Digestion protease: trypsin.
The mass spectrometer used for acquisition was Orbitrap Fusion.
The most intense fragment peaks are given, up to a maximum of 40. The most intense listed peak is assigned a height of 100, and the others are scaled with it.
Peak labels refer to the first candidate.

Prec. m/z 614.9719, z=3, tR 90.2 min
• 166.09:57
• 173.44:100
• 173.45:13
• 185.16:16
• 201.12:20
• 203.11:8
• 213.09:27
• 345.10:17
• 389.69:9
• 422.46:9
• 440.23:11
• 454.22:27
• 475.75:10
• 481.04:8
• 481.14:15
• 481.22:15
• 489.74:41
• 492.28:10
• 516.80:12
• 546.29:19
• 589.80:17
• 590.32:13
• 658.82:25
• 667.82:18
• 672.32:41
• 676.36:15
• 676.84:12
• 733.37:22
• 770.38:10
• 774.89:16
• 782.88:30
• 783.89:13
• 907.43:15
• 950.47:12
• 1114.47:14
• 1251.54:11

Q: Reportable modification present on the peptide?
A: Modifications to report: none.

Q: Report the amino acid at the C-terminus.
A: Phenylalanine, F.

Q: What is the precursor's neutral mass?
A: 1841.894 Da, from (m/z − 1.00728) × 3.

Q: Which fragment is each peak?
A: 166.09 [y1+ +F] | 201.12 [b2+ +SL] | 770.38 [b7+] | 907.43 [b8+ +H] | 454.22 [b8++] | 489.74 [b9++ +A] | 546.29 [b10++ +L] | 589.80 [b11++ +S] | 676.84 [b13++ +SS] | 782.88 [b15++ +PD] | 667.82 [b13-H2O++]

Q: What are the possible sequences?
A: SLLHGDFHALSSSPDLF
Assignment confidence: near certain, 99%
Other contenders: none